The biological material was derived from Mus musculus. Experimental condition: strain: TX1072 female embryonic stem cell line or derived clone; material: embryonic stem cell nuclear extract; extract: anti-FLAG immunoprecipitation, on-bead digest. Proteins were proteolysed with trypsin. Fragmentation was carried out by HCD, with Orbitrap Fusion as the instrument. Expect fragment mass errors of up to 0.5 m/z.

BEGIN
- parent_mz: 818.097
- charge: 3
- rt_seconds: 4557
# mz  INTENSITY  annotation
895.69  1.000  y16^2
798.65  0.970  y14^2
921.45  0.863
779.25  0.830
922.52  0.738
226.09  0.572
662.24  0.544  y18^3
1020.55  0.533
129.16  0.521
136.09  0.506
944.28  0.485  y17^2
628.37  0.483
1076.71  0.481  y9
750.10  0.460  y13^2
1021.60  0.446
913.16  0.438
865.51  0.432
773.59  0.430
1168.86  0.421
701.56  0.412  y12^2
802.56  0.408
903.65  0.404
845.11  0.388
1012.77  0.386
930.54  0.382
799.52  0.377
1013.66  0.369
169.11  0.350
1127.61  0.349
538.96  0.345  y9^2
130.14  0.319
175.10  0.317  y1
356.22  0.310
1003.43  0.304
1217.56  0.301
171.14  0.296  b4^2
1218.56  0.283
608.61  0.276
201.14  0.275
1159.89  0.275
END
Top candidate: DGAPQPPPPPPPPMPLQLEAHLR
ID confidence: 90%
Alternatives: -
Modified residues: none
Intensity explained: 29%
Bond coverage: 9 of 22
Neutral mass: 2451.269 Da